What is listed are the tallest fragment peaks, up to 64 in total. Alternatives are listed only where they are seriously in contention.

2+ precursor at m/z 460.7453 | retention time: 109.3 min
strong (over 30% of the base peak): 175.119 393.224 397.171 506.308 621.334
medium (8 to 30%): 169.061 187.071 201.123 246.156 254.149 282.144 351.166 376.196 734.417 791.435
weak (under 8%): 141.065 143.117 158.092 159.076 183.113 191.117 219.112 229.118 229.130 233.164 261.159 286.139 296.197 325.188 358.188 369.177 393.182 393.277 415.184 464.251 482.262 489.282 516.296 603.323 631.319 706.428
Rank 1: EGLDIFAR
Match probability: 70%
Also possible: EGLDLFAR 25%
I/L variants: identical fragment masses.
Measured neutral mass: 919.476 Da
Matched peaks, assuming the first: 393.224 y3, 621.334 y5, 506.308 y4, 397.171 b4-H2O, 175.119 y1, 246.156 y2, 282.144 b3-H2O, 169.061 b2-H2O, 201.123 int. LD-CO, 187.071 b2, 791.435 y7, 734.417 y6, 376.196 y3-NH3, 229.118 int. LD, 229.130 y2-NH3, 158.092 y1-NH3, 603.323 y5-H2O, 219.112 int. FA, 159.076 a2, 191.117 int. FA-CO, 286.139 int. GLD, 233.164 int. IF-CO, 261.159 int. IF, 415.184 b4, 489.282 y4-NH3

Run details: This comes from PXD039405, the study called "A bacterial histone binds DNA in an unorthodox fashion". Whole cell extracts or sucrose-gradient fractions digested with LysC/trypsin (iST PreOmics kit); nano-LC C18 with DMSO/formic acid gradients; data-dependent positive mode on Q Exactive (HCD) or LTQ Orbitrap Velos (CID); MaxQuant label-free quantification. Recorded for this sample: organism: Bdellovibrio bacteriovorus; material: cells; extract: whole cell extract; method: Q Exactive, HCD, 120 min gradient. The protease here was trypsin. The fragments were produced by HCD.